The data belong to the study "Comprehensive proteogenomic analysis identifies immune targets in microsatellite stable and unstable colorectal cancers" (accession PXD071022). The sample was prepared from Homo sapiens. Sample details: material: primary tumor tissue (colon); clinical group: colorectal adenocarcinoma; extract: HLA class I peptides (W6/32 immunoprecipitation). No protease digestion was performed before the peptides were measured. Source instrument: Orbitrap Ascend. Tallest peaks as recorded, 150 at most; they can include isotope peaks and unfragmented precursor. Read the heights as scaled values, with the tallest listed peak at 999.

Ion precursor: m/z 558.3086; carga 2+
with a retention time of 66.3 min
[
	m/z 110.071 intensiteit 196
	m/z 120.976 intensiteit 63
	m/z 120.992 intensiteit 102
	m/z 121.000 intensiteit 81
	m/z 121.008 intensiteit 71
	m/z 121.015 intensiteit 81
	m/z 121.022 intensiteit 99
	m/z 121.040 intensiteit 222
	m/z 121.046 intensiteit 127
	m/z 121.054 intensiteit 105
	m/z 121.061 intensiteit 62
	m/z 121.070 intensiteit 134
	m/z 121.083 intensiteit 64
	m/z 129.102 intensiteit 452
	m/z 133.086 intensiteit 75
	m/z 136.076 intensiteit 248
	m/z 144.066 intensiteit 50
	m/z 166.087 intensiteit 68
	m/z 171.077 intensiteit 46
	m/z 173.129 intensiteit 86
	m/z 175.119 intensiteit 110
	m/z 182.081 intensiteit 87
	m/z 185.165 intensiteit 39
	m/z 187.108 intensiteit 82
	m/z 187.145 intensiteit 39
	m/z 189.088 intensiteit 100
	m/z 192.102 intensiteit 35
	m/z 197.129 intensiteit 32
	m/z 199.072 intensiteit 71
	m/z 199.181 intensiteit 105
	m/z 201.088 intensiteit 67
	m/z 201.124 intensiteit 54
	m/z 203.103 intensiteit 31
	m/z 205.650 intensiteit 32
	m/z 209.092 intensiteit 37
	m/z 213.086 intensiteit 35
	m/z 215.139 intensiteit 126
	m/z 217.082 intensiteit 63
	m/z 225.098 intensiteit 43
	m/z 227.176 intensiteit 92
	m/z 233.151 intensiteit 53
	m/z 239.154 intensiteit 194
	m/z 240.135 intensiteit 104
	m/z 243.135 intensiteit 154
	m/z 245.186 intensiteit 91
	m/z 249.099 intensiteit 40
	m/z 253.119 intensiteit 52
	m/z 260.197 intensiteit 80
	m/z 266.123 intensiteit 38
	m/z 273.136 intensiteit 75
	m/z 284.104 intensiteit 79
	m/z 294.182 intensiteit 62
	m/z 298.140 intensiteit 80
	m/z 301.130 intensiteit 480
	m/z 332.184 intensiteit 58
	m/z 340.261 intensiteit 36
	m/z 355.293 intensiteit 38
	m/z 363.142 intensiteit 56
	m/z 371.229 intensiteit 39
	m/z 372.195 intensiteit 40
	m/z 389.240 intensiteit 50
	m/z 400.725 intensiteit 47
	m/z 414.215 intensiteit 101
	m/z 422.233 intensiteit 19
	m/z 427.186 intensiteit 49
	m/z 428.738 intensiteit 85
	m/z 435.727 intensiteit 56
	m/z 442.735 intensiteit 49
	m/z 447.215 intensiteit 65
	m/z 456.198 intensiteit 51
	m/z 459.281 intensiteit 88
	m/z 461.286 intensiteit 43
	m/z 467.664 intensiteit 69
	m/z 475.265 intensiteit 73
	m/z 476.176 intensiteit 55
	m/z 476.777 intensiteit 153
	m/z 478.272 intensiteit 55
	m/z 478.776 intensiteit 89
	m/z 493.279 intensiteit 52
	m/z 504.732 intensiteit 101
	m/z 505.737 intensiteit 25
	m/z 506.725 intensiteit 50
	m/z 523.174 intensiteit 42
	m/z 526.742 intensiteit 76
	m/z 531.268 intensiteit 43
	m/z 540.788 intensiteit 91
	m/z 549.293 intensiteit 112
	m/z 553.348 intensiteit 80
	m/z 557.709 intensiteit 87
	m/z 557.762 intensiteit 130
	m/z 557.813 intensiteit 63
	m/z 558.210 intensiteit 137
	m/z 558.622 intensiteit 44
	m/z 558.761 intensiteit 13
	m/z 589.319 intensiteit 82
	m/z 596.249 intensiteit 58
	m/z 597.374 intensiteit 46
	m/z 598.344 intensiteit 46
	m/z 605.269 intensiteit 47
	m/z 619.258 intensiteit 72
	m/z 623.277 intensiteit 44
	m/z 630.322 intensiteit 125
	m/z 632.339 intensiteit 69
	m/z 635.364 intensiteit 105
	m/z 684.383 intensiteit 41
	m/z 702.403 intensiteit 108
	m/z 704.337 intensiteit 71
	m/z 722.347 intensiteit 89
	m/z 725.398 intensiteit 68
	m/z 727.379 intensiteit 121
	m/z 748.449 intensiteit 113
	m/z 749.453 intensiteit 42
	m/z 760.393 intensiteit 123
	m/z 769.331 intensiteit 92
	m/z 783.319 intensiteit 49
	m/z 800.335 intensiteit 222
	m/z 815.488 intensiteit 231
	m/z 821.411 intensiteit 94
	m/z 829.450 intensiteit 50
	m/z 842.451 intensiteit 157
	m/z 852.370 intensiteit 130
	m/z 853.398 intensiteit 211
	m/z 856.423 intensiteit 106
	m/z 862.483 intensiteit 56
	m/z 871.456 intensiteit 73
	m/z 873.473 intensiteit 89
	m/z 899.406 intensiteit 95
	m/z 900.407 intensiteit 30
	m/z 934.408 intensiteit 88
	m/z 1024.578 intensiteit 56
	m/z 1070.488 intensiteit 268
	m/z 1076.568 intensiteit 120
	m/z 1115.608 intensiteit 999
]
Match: YHLLAEEKL
Est. probability: 0.99
Modified residues: none
Calculated monoisotopic mass: 1114.6023 Da
Backbone bonds with an ion: 6 of 8
Precursor neutral mass: 1114.603 Da
Order not fixed by the main ion series: A5-E6, K8-L9
Peak annotations:
y(2)	260.197
y(3)	389.240
y(5)	589.319
y(6)	702.403
y(7)	815.488
y(8)++	476.777
b(2)	301.130
b(3)	414.215
b(6)	727.379
b(7)	856.423
y(3)-H2O	371.229
a(2)	273.136
prec	1115.608
imm H	110.071
imm Y	136.076